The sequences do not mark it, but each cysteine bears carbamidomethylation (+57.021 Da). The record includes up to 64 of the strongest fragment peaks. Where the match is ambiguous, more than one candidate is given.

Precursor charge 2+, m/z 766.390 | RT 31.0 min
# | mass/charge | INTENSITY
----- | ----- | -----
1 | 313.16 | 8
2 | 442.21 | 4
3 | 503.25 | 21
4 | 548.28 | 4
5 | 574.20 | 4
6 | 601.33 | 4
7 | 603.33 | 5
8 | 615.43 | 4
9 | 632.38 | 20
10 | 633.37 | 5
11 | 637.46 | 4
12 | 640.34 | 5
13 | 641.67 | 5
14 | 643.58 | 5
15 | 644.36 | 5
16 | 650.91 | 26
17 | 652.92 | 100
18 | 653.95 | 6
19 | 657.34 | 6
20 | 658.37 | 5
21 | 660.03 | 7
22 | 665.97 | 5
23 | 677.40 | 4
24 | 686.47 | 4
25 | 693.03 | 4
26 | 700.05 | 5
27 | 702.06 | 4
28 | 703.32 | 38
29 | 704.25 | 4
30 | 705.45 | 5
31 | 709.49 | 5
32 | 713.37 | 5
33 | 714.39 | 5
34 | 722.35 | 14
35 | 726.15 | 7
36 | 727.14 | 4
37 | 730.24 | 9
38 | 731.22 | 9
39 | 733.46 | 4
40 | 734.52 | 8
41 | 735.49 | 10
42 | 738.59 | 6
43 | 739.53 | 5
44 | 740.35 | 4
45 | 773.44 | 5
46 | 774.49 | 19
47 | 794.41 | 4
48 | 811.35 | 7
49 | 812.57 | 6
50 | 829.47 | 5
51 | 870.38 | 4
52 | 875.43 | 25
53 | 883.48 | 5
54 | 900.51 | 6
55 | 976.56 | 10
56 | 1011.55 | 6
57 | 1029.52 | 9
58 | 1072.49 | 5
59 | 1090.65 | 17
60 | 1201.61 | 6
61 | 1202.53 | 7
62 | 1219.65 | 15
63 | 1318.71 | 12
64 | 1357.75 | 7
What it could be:
  NVVENTTAAESQIR	0.99
Calculated mass: 1530.7638 Da
Share of listed intensity explained: 53%
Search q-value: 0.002
Neutral mass: 1530.765 Da
Peptide ends: one end was not made by the enzyme
Fragment assignments: 703.32 (y6), 650.91 (y12-H2O++), 875.43 (y8), 503.25 (y4), 632.38 (y5), 774.49 (y7), 1090.65 (y10), 1219.65 (y11), 1318.71 (y12), 976.56 (y9), 1029.52 (b10), 313.16 (b3), 1357.75 (b13), 811.35 (b8-H2O), 660.03 (y12++), 1202.53 (y11-NH3), 657.34 (b6), 1201.61 (y11-H2O), 1011.55 (b10-H2O), 900.51 (b9), 829.47 (b8), 640.34 (b6-NH3), 1072.49 (y10-H2O), 633.37 (y5 M+1), 709.49 (y13++), 883.48 (b9-NH3), 615.43 (y5-NH3), 704.25 (y6 M+1), 686.47 (y6-NH3), 442.21 (b4)

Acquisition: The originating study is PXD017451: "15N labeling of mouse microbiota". The digestion used trypsin. Instrument: LTQ Orbitrap Elite, CID. Fragment masses are of low resolution, good to about 0.5 m/z.